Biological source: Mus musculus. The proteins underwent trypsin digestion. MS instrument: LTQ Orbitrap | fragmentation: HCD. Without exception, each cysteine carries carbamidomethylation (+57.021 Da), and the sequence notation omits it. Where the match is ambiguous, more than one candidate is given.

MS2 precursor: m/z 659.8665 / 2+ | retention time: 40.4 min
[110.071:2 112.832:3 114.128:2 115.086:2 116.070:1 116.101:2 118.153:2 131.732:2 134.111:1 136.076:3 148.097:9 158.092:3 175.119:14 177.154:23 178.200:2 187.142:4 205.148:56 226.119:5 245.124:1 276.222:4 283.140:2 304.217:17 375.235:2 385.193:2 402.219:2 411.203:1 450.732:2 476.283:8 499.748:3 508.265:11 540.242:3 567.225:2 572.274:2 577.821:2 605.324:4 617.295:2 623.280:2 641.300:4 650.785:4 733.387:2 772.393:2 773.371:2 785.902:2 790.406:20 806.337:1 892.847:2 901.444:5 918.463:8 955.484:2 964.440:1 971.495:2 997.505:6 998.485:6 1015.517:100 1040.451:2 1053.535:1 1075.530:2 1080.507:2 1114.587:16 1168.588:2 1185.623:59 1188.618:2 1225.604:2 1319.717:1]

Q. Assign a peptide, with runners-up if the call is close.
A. (+32.06)-TAVPQGQETLSR
Reliability: very likely, 90%

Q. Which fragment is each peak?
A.
134.111	b1
158.092	y1-NH3
175.119	y1
177.154	a2
205.148	b2
226.119	internal PQ
245.124	y2-NH3
276.222	a3
283.140	internal PQG
304.217	b3
375.235	y3
450.732	y8-H2O^2
476.283	y4
499.748	y9-NH3^2
508.265	y9^2
540.242	internal PQGQE
605.324	y5
733.387	y6
772.393	y7-H2O
790.406	y7
901.444	y8-NH3
918.463	y8
997.505	y9-H2O
998.485	y9-NH3
1015.517	y9
1114.587	y10
1168.588	y11-NH3
1185.623	y11

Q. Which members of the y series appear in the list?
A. y1, y3, y4, y5, y6, y7, y8, y9, y10 and y11.

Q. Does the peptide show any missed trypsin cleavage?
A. Count: 0.

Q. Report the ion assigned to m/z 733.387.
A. The peak at m/z 733.387 is the ion y6, which here means the last 6 residues (QETLSR), charge 1+.